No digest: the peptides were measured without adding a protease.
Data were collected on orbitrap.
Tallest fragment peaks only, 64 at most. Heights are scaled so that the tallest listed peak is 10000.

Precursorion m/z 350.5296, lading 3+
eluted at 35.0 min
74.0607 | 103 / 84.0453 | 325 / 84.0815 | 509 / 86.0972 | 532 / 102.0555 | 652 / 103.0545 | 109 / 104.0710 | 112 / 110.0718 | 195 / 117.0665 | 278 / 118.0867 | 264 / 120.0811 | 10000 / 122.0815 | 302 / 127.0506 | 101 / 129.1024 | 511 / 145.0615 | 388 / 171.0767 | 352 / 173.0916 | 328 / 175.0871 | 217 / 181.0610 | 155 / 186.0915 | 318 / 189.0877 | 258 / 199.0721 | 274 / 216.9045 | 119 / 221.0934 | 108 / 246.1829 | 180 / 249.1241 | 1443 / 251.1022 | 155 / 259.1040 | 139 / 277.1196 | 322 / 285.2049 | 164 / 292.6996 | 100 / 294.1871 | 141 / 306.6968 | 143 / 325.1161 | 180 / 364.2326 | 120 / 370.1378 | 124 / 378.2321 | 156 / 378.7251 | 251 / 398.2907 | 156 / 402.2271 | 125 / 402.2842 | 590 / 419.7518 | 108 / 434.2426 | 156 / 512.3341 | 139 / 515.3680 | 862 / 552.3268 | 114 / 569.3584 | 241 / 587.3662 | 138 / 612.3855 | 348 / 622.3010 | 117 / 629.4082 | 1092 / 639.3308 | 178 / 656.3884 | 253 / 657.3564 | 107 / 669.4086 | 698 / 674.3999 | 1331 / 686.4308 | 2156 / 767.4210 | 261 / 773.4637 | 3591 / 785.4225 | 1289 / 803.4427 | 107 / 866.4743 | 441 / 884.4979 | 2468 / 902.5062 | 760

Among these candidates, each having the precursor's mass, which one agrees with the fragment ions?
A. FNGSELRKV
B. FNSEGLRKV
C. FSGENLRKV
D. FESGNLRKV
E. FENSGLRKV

D = FESGNLRKV. b and y ions matched to peaks: 5 for A, 5 for B, 6 for C, 9 for D and 7 for E.

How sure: 99%
Peaks accounted for: {"118.0867": "y1", "246.1829": "y2", "402.2842": "y3", "515.3680": "y4", "629.4082": "y5", "686.4308": "y6", "773.4637": "y7", "902.5062": "y8", "277.1196": "b2", "612.3855": "y5-NH3", "306.6968": "y5-NH3++", "669.4086": "y6-NH3", "378.2321": "y7-H2O++", "378.7251": "y7-NH3++", "884.4979": "y8-H2O", "259.1040": "b2-H2O", "249.1241": "a2", "117.0665": "int. SG-CO", "127.0506": "int. SG-H2O", "145.0615": "int. SG", "285.2049": "int. RK", "398.2907": "int. LRK", "512.3341": "int. NLRK", "84.0453": "E-H2O immonium", "84.0815": "K-NH3 immonium", "86.0972": "L/I immonium", "102.0555": "E immonium", "120.0811": "F immonium"}